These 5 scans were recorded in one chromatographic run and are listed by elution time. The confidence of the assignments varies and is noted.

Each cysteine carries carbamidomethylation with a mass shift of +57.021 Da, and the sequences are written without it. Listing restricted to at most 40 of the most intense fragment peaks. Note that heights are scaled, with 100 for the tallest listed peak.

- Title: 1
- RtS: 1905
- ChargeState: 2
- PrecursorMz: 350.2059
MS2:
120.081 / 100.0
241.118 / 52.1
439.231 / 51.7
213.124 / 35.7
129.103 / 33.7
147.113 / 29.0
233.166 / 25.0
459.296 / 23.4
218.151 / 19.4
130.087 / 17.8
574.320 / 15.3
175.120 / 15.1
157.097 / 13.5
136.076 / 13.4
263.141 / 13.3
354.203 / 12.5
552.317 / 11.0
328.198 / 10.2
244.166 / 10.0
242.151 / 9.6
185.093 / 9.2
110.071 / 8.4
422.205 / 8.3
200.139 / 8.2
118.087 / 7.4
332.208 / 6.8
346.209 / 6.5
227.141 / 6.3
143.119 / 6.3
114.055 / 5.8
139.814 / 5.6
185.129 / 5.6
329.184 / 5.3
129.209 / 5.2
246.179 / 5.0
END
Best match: no reliable match

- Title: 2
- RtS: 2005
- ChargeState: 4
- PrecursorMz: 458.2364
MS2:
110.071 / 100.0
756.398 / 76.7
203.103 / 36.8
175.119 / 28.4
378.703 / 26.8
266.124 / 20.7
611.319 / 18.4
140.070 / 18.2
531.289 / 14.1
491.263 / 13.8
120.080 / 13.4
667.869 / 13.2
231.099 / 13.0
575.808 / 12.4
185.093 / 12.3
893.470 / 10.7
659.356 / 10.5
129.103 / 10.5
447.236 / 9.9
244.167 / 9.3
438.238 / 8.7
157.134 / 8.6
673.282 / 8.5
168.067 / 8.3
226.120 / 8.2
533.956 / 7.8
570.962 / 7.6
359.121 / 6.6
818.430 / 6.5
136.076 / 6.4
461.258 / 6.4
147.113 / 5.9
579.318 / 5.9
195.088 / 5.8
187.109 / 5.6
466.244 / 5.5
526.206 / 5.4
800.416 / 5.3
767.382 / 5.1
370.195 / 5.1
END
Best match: TEAGHLAGTVHPQLQDR, 0.99
Fragment annotation:
175.119  y1
531.289  y4
659.356  y5
756.398  y6
378.703  y6^2
893.470  y7
447.236  y7^2
575.808  y10^2
611.319  y11^2
667.869  y12^2
491.263  y13^3
800.416  y15^2
533.956  y15^3
231.099  b2
370.195  y6-17^2
203.103  a2
195.088  int. GH
226.120  int. PQ
266.124  int. AGH
110.071  imm H

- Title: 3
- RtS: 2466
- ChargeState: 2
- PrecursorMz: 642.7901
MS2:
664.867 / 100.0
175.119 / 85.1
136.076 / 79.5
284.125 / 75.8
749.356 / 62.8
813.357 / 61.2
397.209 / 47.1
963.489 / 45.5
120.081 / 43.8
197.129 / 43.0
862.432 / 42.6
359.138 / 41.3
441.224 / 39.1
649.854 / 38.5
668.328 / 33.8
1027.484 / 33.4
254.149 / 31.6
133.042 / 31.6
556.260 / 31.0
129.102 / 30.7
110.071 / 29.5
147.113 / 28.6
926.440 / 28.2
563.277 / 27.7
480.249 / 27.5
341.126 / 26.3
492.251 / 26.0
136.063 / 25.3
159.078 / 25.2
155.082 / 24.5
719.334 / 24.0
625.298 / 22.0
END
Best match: CPTLEQYAM(+15.99)R, 0.85
Fragment annotation:
175.119  y1
556.260  y4
813.357  y6
926.440  y7
1027.484  y8
359.138  b3
749.356  y6-64
963.489  y8-64
341.126  b3-18
133.042  a1
136.076  imm Y

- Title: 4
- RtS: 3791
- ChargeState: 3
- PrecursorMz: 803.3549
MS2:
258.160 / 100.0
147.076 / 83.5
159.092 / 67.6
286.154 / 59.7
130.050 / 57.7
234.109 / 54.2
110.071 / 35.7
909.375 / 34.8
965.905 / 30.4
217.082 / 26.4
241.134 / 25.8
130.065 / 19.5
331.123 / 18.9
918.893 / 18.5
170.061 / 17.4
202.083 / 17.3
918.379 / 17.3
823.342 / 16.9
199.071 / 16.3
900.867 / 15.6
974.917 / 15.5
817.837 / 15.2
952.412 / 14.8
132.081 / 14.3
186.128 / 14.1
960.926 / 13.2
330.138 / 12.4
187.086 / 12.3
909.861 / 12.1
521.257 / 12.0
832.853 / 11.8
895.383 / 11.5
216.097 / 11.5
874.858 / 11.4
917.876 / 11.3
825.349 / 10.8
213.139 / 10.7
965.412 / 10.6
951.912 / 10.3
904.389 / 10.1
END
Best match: none found

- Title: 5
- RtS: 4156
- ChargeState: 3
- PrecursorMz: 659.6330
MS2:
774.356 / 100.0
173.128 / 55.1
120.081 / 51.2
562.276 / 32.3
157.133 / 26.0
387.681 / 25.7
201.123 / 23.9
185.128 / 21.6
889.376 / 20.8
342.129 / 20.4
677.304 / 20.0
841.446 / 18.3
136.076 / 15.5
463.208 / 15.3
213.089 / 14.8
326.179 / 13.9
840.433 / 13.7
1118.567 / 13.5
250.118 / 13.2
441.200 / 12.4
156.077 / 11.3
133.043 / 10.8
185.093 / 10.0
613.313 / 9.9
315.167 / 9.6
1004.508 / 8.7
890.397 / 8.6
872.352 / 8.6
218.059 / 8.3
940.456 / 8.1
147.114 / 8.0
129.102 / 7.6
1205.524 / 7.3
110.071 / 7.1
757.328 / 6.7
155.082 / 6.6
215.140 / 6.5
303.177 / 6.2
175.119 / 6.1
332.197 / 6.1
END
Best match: ALFPDEVGCVDPDVCQR, 0.99
Fragment annotation:
175.119  y1
303.177  y2
463.208  y3
562.276  y4
677.304  y5
774.356  y6
387.681  y6^2
889.376  y7
185.128  b2
332.197  b3
757.328  y6-17
872.352  y7-17
157.133  a2
218.059  int. GC
342.129  int. PDE
441.200  int. PDEV
120.081  imm F
133.043  imm C(cam)

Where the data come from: This one is from Homo sapiens. Sample details: material: laser-microdissected kidney biopsy tissue (FFPE); clinical group: idiopathic nephrotic syndrome. For digestion, trypsin was used. Recorded with HCD fragmentation (instrument: Orbitrap Exploris 480).